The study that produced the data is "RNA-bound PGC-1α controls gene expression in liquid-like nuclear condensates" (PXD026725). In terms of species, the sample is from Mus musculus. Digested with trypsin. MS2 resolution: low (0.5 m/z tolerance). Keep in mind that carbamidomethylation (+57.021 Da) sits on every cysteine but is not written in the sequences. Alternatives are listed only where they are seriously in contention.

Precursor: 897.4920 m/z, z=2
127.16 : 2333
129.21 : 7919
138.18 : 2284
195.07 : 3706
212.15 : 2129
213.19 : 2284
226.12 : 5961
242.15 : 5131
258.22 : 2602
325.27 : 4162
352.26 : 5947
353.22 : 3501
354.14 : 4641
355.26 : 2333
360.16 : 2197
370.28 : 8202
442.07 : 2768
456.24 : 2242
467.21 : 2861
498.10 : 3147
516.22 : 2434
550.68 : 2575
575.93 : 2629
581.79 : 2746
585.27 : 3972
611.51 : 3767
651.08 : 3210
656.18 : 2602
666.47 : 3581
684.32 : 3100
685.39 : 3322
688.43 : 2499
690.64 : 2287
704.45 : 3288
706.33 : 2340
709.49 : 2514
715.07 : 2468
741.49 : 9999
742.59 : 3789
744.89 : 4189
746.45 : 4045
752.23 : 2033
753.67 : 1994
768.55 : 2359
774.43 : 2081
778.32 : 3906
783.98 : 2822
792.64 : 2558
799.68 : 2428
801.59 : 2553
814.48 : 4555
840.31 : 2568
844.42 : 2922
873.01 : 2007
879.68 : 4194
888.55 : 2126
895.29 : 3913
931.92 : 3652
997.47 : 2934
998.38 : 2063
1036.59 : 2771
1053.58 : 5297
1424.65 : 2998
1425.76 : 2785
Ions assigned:
516.22 → y4
741.49 → y6 +PQ
840.31 → y7 +V
1424.65 → y12
242.15 → b2 +KL
370.28 → b3 +Q
467.21 → b4 +P
1053.58 → b9
575.93 → b10(2+) +P
129.21 → y1-H2O
258.22 → y2-NH3
352.26 → b3-H2O
1036.59 → b9-NH3
888.55 → p-H2O(2+)
742.59 → y6 13C
1425.76 → y12 13C
Likeliest peptide: KLQPQDDEVPQKLQK (prob. 99%)
Molecular formula: C78H132N22O26
Precursor mass error: +0.6 ppm
Protein: mRNA cap guanine-N(7) methyltransferase (Rnmt, Q9D0L8)
Residues: 115-129
Observed mass: 1792.969 Da
Order not fixed by the main ion series: K1-L2, Q5-E8, K12-K15